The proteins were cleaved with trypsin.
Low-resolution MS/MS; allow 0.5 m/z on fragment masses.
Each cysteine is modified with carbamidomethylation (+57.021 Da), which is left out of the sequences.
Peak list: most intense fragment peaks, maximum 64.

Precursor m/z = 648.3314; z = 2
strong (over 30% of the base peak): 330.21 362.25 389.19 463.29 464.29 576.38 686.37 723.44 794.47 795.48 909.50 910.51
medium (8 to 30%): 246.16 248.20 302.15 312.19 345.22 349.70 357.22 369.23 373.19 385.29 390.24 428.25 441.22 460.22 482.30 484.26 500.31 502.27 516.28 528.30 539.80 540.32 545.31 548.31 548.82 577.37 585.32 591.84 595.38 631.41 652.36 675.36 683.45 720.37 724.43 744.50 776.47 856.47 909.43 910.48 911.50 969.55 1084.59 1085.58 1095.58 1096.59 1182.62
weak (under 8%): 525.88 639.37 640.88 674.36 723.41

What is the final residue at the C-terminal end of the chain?
K (lysine).

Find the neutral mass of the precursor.
1294.648 Da, calculated as (m/z − 1.00728) × 2.

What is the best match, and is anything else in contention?
- LSWDAFITNTK (0.99)

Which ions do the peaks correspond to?
mz,ion
248.20,y2
345.22,y3-NH3
362.25,y3
369.23,b3-H2O
463.29,y4
484.26,b4-H2O
502.27,b4
545.31,a5
548.31,y9 2+
576.38,y5
577.37,y5 iso1
591.84,y10 2+
639.37,prec-H2O 2+
720.37,b6
723.44,y6
724.43,y6 iso1
776.47,y7-H2O
794.47,y7
795.48,y7 iso1
909.50,y8
910.48,y8 iso1
1095.58,y9
1096.59,y9 iso1
1182.62,y10